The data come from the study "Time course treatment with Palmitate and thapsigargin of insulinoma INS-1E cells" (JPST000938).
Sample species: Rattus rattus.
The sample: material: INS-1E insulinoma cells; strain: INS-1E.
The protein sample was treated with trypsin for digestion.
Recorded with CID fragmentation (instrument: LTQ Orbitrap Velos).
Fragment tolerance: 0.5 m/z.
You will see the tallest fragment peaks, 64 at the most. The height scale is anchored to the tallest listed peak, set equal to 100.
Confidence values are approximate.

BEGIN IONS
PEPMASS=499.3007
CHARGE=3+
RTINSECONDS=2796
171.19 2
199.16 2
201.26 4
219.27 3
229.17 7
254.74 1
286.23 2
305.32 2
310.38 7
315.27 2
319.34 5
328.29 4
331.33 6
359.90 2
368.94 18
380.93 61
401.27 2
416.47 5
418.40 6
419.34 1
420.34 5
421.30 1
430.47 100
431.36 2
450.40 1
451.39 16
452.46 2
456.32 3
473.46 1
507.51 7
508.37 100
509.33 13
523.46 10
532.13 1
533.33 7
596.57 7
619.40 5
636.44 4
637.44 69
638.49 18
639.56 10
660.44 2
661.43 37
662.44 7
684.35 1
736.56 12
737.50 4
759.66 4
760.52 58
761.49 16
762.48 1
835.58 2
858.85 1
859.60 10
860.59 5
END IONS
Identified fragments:
451.39  y1
508.37  y2
637.44  y3
319.34  y3 2+
736.56  y4
368.94  y4 2+
835.58  y5
418.40  y5 2+
420.34  b1
533.33  b2
661.43  b3
760.52  b4
380.93  b4 2+
859.60  b5
430.47  b5 2+
523.46  b7 2+
619.40  y3-H2O
421.30  b1 M+1
452.46  y1 M+1
509.33  y2 M+1
638.49  y3 M+1
662.44  b3 M+1
737.50  y4 M+1
761.49  b4 M+1
860.59  b5 M+1
Best match: (itraq8)-DIQVVEGK(itraq8) (99%)
Modifications: an iTRAQ 8-plex tag on the N-terminus and an iTRAQ 8-plex tag on K8 | Chemical formula: C52[13C]14H114N16[15N]2O20 | Monoisotopic mass: 1494.8867 Da | Precursor error: -4.3 ppm | Matched intensity: 86% | Bonds covered: 7 of 7